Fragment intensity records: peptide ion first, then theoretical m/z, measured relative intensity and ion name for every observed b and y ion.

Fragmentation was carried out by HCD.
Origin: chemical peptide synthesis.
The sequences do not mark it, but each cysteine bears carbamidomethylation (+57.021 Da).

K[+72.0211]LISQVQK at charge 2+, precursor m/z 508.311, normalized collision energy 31
<pre>
147.113 = 32% "y1+",
275.171 = 15% "y2+",
314.207 = 41% "b2+",
374.240 = 14% "y3+",
427.292 = 24% "b3+",
502.298 = 8% "y4+",
514.324 = 2% "b4+",
589.330 = 44% "y5+",
642.382 = 6% "b5+",
702.414 = 100% "y6+",
741.451 = 1% "b6+",
815.499 = 28% "y7+",
869.509 = 2% "b7+"
</pre>

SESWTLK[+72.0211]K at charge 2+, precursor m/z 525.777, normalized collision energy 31
<pre>
147.113 = 30% "y1+",
217.082 = 100% "b2+",
281.184 = 1% "y4++",
304.114 = 33% "b3+",
347.229 = 57% "y2+",
374.224 = 3% "y5++",
417.740 = 1% "y6++",
460.313 = 33% "y3+",
561.361 = 76% "y4+",
747.440 = 32% "y5+",
834.472 = 96% "y6+",
904.441 = 1% "b7+",
963.515 = 3% "y7+"
</pre>

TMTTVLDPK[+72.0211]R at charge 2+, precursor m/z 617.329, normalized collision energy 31
<pre>
175.119 = 79% "y1+",
233.095 = 64% "b2+",
334.143 = 22% "b3+",
435.191 = 5% "b4+",
450.761 = 2% "y7++",
472.288 = 100% "y3+",
534.259 = 1% "b5+",
587.315 = 36% "y4+",
700.399 = 60% "y5+",
799.467 = 26% "y6+",
900.515 = 34% "y7+",
1001.563 = 52% "y8+",
1132.603 = 1% "y9+"
</pre>

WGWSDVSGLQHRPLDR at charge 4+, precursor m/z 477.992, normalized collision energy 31
<pre>
175.119 = 54% "y1+",
244.108 = 15% "b2+",
250.645 = 1% "y4++",
290.146 = 1% "y2+",
364.540 = 5% "y9+++",
393.551 = 12% "y10+++",
426.574 = 1% "y11+++",
430.187 = 6% "b3+",
461.254 = 17% "y7++",
493.927 = 4% "y13+++",
500.283 = 9% "y4+",
517.796 = 27% "y8++",
546.307 = 42% "y9++",
589.823 = 100% "y10++",
627.289 = 1% "b11++",
632.246 = 13% "b5+",
639.357 = 15% "y11++",
696.871 = 11% "y12++",
731.315 = 1% "b6+",
740.387 = 42% "y13++",
753.865 = 1% "b13++",
1034.585 = 2% "y8+"
</pre>

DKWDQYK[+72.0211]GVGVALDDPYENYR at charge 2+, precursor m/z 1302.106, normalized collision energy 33
<pre>
175.119 = 12% "y1+",
244.129 = 7% "b2+",
430.208 = 4% "b3+",
452.225 = 7% "y3+",
545.235 = 4% "b4+",
841.384 = 100% "y6+",
956.411 = 16% "y7+",
1036.473 = 4% "b7+",
1071.438 = 4% "y8+",
1093.495 = 3% "b8+",
1184.522 = 6% "y9+",
1192.563 = 3% "b9+",
1255.559 = 11% "y10+",
1411.649 = 19% "y12+",
1510.717 = 5% "y13+",
1567.739 = 17% "y14+",
1767.855 = 3% "y15+"
</pre>

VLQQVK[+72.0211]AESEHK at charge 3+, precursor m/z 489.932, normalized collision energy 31
<pre>
147.113 = 17% "y1+",
207.111 = 2% "y3++",
213.160 = 100% "b2+",
284.172 = 28% "y2+",
315.148 = 4% "y5++",
341.218 = 5% "b3+",
350.667 = 5% "y6++",
384.734 = 3% "b6++",
413.214 = 10% "y3+",
450.725 = 17% "y7++",
469.277 = 12% "b4+",
500.246 = 34% "y4+",
500.259 = 34% "y8++",
564.288 = 9% "y9++",
568.345 = 10% "b5+",
628.318 = 11% "y10++",
629.289 = 38% "y5+",
661.341 = 2% "b11++",
684.859 = 11% "y11++",
700.326 = 59% "y6+",
768.461 = 1% "b6+",
839.499 = 1% "b7+",
900.442 = 21% "y7+",
999.511 = 22% "y8+",
1127.569 = 8% "y9+"
</pre>

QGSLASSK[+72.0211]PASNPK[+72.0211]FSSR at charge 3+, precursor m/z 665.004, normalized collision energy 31
<pre>
175.119 = 100% "y1+",
186.087 = 17% "b2+",
262.151 = 46% "y2+",
349.183 = 19% "y3+",
386.203 = 14% "b4+",
397.214 = 87% "y6++",
416.214 = 18% "b8++",
457.241 = 15% "b5+",
464.740 = 2% "b9++",
496.251 = 32% "y4+",
533.270 = 13% "y9++",
544.273 = 27% "b6+",
581.796 = 42% "y10++",
600.796 = 2% "b12++",
631.305 = 3% "b7+",
696.367 = 9% "y5+",
749.381 = 3% "b14++",
793.420 = 61% "y6+",
831.421 = 10% "b8+",
866.431 = 4% "b16++",
907.463 = 22% "y7+",
994.495 = 51% "y8+",
999.511 = 15% "b10+",
1065.532 = 20% "y9+",
1162.585 = 49% "y10+"
</pre>

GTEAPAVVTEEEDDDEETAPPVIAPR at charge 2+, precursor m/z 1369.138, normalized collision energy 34
<pre>
159.076 = 7% "b2+",
175.119 = 10% "y1+",
272.172 = 21% "y2+",
288.119 = 7% "b3+",
343.209 = 24% "y3+",
359.156 = 9% "b4+",
456.293 = 13% "y4+",
527.246 = 4% "b6+",
626.314 = 9% "b7+",
652.414 = 11% "y6+",
749.467 = 100% "y7+",
820.504 = 21% "y8+",
921.552 = 19% "y9+",
1050.594 = 8% "y10+",
1179.637 = 8% "y11+",
1294.664 = 9% "y12+",
1409.691 = 8% "y13+",
1524.718 = 8% "y14+",
1653.760 = 5% "y15+",
1782.803 = 4% "y16+"
</pre>